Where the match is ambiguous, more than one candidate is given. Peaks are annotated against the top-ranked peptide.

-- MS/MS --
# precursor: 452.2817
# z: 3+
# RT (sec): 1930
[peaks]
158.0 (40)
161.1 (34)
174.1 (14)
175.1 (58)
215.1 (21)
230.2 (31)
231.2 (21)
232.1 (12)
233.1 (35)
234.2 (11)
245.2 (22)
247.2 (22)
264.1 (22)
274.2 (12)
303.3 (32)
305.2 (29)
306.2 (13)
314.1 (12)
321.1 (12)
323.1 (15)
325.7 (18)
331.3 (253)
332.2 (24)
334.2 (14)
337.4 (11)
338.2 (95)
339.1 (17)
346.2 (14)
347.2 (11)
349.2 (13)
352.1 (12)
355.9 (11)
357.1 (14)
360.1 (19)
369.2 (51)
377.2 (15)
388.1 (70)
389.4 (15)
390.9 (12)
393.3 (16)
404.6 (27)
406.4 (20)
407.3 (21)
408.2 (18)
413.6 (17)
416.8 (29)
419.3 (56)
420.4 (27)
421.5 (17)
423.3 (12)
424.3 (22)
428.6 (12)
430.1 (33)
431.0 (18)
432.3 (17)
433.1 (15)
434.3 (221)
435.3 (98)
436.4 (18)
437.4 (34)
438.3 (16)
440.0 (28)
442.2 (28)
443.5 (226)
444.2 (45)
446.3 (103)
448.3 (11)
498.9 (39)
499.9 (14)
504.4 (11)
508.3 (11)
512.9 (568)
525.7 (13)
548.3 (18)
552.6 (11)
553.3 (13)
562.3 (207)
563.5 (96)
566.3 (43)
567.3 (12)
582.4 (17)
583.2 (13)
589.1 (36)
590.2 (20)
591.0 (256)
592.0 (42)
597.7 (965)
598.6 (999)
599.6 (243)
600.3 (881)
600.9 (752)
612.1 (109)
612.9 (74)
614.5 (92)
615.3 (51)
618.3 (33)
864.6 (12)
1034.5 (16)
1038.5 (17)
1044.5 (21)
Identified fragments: y1 175.1, y3 331.3, y6 618.3, b1^2 369.2, b4^2 512.9, b5^2 562.3, b6^2 591.0, y2-17 215.1, p-18^3 446.3
Possible identities: {"[TMTpro]-K[TMTpro]ASEVGR": "almost certain"}
Modified residues: a TMTpro tag on the N-terminus and a TMTpro tag on K1; Molecular formula: C46[13C]14H105N13[15N]4O17; Calculated monoisotopic mass: 1353.8225 Da; Precursor error: +0.5 ppm; Share of listed intensity explained: 19%; Bonds covered: 4 of 6; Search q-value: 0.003; Precursor neutral mass: 1353.823 Da

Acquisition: Sample from Homo sapiens. The sample: strain: neuroblastoma cell line expressing inducible ALK-BirA*; material: cells; extract: streptavidin pull-down of biotinylated proteins. Proteolysis: trypsin. Peptides were fragmented with CID and the spectra were recorded on Orbitrap Fusion Lumos. Fragment tolerance: 0.5 m/z.